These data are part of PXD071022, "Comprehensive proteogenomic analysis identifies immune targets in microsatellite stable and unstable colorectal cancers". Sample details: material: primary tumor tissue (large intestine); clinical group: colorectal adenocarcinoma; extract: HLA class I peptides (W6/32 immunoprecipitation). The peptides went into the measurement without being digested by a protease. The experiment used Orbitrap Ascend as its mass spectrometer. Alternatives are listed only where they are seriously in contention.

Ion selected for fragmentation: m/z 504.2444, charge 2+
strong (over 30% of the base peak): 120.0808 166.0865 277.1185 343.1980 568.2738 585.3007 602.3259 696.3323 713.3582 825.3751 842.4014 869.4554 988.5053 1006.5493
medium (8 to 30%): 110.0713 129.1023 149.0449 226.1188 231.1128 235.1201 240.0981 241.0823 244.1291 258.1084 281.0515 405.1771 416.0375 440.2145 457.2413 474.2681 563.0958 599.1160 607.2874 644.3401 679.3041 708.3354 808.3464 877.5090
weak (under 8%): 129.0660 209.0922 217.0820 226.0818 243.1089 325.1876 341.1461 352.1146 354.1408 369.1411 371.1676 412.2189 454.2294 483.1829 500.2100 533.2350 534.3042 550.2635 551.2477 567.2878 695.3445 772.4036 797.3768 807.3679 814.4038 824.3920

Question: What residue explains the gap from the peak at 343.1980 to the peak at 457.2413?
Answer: Peak-to-peak difference 114.0433; matches asparagine (N), residue mass 114.0429.

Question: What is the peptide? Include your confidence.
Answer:
1. KDVNQQEF: 99%

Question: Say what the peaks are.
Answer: imm(F) = 120.08; y1 = 166.09; b2-H2O = 226.12; internal QE-H2O = 240.10; internal NQ = 243.11; b2 = 244.13; internal QE = 258.11; y2-H2O = 277.12; b3-H2O = 325.19; b3 = 343.20; internal NQQ = 371.17; y3-H2O = 405.18; b4-NH3 = 440.21; b4 = 457.24; internal NQQE = 500.21; y4-H2O = 533.24; y4 = 551.25; b5-H2O = 567.29; b5-NH3 = 568.27; b5 = 585.30; b6-H2O = 695.34; b6-NH3 = 696.33; b6 = 713.36; a7 = 814.40; b7-H2O = 824.39; b7-NH3 = 825.38; b7 = 842.40

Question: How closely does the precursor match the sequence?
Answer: The calculated m/z equals 504.2433; accordingly, the error equals +2.3 ppm.

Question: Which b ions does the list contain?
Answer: b2, b3, b4, b5, b6 and b7.

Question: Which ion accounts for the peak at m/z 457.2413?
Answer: m/z 457.2413 is identified as b4, representing the first 4 residues (KDVN), charge 1+.